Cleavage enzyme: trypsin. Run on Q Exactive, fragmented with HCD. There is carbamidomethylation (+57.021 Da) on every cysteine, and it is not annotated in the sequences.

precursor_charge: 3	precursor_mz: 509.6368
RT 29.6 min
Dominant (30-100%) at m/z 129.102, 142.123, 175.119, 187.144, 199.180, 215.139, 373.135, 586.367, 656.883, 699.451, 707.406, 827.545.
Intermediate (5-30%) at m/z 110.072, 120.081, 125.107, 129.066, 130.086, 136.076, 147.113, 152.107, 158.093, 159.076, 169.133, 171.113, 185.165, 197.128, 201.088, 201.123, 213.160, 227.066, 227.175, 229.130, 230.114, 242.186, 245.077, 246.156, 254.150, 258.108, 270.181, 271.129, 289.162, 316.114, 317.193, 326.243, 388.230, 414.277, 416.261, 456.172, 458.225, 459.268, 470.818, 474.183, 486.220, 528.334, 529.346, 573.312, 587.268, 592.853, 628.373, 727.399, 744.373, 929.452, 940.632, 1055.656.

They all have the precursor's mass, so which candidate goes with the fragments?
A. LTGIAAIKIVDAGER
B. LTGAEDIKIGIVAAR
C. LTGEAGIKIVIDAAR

Candidate B. The counts of b and y ions that match are 5 for A, 19 for B and 9 for C.

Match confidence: near certain, 99%
Annotation: y6 = 586.367; y7 = 699.451; a2 = 187.144; y8 = 827.545; y13^2 = 656.883; y1 = 175.119; b2 = 215.139; internal GAED = 373.135; y14^2 = 707.406; y4 = 416.261; internal ED = 245.077; y8^2 = 414.277; internal GA = 129.066; internal TG = 159.076; y3 = 317.193; internal IK = 242.186; internal GIV = 270.181; internal TGA = 230.114; y9 = 940.632; internal IV-CO = 185.165; internal AED = 316.114; b2-H2O = 197.128; internal IV = 213.160; y10 = 1055.656; b3-H2O = 254.150; y9^2 = 470.818; y11^2 = 592.853; internal GAE = 258.108; y5 = 529.346; y12^2 = 628.373; y10^2 = 528.334; y1-NH3 = 158.093; internal IG = 171.113; internal ED-H2O = 227.066; y2 = 246.156; b6 = 587.268; internal AE = 201.088; y2-NH3 = 229.130